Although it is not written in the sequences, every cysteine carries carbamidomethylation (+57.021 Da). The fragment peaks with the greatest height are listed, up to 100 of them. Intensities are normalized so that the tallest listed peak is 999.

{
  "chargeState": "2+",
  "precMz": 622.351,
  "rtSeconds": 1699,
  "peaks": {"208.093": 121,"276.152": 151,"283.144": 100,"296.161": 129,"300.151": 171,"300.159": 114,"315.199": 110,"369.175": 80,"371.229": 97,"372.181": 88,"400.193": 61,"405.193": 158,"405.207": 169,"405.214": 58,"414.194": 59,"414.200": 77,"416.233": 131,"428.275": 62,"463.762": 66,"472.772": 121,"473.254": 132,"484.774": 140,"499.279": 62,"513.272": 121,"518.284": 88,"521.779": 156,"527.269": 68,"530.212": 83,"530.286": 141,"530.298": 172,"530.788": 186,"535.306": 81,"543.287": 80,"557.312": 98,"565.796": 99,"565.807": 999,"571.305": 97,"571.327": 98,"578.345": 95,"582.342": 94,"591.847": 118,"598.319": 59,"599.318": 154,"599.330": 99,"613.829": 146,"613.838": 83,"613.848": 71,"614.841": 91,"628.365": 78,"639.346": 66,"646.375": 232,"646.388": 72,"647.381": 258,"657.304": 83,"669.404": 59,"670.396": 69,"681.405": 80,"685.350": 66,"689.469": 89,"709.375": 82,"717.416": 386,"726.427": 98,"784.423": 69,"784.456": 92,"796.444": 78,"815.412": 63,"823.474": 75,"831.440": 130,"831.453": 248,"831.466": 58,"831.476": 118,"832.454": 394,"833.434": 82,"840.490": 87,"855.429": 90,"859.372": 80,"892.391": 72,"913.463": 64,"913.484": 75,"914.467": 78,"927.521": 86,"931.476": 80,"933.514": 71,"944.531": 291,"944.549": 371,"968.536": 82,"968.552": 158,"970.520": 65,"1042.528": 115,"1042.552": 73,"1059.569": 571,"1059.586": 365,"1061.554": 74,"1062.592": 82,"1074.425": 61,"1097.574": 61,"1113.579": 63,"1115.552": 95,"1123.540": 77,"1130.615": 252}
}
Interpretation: IADLNAKLEEK
Probability: 0.99
PTMs: none | Calculated monoisotopic mass: 1242.6820 Da | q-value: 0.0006 | Protein: Chromosome partition protein Smc (NEF87_004941, A0ABY6HYP9) | Protein positions: 205-215 | Organism: Candidatus Lokiarchaeum
Matched peaks:
m/z 276.152: y2
m/z 300.159: b3
m/z 371.229: int. KLE
m/z 405.193: y3
m/z 414.200: int. ADLN
m/z 416.233: y7^2
m/z 463.762: y8-H2O^2
m/z 472.772: y8^2
m/z 484.774: b9^2
m/z 518.284: y4
m/z 521.779: y9-NH3^2
m/z 530.286: y9^2
m/z 530.788: y9^2 iso1
m/z 565.807: y10^2
m/z 598.319: b6
m/z 613.838: p-NH3^2
m/z 628.365: y5-H2O
m/z 646.375: y5
m/z 709.375: b7-NH3
m/z 717.416: y6
m/z 726.427: b7
m/z 831.453: y7
m/z 927.521: y8-NH3
m/z 944.549: y8
m/z 968.536: b9
m/z 1042.552: y9-NH3
m/z 1059.569: y9
m/z 1097.574: b10
m/z 1113.579: y10-NH3
m/z 1130.615: y10

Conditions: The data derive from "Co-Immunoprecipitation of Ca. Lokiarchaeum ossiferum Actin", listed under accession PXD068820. The sample originates from Candidatus Lokiarchaeum ossiferum. The sample: material: formaldehyde-crosslinked cell lysate; treatment: anti-Lokiactin antibody pull-down; extract: immunoprecipitation, on-bead digest. enzyme=trypsin. The measurements were made on timsTOF HT.